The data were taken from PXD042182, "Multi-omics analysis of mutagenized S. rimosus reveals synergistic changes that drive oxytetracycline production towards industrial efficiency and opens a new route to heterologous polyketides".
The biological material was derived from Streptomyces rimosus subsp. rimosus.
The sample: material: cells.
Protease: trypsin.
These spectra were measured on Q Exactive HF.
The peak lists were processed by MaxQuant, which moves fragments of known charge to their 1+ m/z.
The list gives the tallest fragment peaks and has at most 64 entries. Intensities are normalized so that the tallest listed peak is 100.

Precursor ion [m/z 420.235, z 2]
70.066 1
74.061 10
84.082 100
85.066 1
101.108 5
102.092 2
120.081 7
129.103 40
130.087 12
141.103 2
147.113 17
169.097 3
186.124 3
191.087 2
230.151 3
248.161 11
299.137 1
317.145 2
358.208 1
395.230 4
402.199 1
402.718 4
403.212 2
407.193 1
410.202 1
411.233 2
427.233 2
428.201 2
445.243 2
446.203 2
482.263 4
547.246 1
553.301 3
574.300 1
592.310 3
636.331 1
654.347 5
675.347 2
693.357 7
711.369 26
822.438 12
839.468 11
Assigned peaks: 147.11: y1 +K, 248.16: y2 +T, 395.23: y3 +F, 482.26: y4 +S, 553.30: y5 +A, 654.35: y6 +T, 711.37: y7 +G, 186.12: b2 +KG, 358.21: b4 +TA, 445.24: b5 +S, 592.31: b6 +F, 693.36: b7 +T, 129.10: y1-18, 130.09: y1-17, 230.15: y2-18, 636.33: y6-18, 169.10: b2-17, 427.23: b5-18, 574.30: b6-18, 675.35: b7-18, 101.11: a1, 411.23: precursor-18^2+, 839.47: precursor, 317.15: int GTAS, 407.19: int TASF, 74.06: T immonium, 84.08: K-17 immonium, 120.08: F immonium
Candidate: KGTASFTK [near certain, 99%]
Mods: none
Formula: C37H62N10O12
Calculated monoisotopic mass: 838.4549 Da
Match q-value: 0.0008
Taxon: Streptomyces rimosus
Measured neutral mass: 838.455 Da
Residues whose order the peaks leave open: none